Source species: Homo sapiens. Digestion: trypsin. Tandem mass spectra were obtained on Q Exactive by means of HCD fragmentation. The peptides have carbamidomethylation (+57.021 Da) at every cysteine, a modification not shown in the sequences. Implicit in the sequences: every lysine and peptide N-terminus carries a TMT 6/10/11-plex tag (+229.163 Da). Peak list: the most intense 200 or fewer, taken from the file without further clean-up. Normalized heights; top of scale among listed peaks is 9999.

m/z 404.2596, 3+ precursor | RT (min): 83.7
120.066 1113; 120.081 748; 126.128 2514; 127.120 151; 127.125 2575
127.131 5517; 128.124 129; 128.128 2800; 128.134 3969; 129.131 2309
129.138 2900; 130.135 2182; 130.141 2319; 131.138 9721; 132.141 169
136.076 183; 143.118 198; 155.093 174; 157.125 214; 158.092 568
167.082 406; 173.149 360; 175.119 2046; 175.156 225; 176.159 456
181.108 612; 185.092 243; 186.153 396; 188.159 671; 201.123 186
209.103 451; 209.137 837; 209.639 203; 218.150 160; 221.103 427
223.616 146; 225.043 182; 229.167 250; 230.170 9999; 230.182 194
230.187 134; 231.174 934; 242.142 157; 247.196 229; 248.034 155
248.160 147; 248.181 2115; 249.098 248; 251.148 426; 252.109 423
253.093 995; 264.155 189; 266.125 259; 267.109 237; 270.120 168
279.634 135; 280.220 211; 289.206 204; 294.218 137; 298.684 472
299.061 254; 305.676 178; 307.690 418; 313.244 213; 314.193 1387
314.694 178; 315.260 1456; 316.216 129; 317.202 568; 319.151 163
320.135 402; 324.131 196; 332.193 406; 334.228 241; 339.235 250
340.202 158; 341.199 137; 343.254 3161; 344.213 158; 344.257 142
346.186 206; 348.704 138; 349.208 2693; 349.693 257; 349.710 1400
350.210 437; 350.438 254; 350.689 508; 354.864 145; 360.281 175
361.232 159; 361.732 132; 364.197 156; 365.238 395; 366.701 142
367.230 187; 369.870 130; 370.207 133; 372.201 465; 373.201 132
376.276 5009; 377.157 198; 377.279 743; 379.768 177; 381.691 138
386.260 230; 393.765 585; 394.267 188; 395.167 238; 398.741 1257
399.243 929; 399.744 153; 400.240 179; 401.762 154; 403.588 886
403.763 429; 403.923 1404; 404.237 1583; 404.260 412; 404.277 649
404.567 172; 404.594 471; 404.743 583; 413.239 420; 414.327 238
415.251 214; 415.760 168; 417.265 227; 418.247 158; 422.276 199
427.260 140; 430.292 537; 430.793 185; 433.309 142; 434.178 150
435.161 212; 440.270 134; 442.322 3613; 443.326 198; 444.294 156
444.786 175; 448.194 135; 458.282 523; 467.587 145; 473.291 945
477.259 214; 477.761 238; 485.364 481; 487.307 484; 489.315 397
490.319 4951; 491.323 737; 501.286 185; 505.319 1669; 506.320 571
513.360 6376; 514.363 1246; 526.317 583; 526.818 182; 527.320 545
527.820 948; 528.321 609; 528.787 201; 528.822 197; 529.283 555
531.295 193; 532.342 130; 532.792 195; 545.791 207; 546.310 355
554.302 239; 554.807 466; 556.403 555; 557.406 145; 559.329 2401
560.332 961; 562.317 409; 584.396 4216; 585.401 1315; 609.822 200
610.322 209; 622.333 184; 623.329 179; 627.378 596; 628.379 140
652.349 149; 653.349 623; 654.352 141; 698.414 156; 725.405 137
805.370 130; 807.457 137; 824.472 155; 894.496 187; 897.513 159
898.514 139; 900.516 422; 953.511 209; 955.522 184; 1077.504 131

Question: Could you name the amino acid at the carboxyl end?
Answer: Lysine, i.e. K.

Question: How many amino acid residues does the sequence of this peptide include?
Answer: Length: 7 residues.

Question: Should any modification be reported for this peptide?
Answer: No, none to report.

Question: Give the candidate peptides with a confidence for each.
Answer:
1. IVAAHNK (0.99)

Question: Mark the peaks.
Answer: reporter at 126.128, reporter at 127.120, reporter at 127.125, reporter at 127.131, reporter at 128.124, reporter at 128.128, reporter at 128.134, reporter at 129.131, reporter at 129.138, reporter at 130.135, reporter at 130.141, reporter at 131.138, reporter 13C at 132.141, whole tag at 230.170, whole tag 13C at 231.174, y3-NH3^2+ at 305.676, y3^2+ at 314.193, y3^2+ 13C at 314.694, a1 at 315.260, y4-NH3^2+ at 341.199, b1 at 343.254, b1 13C at 344.257, b5^2+ at 361.232, b5^2+ 13C at 361.732, y1 at 376.276, y1 13C at 377.279, prec^3+ at 404.260, prec^3+ 13C at 404.594, a2 at 414.327, b2 at 442.322, b2 13C at 443.326, y2-NH3 at 473.291, a3 at 485.364, y2 at 490.319, y2 13C at 491.323, b3 at 513.360, b3 13C at 514.363, a4 at 556.403, a4 13C at 557.406, b4 at 584.396, b4 13C at 585.401, y3 at 627.378, y3 13C at 628.379, y4 at 698.414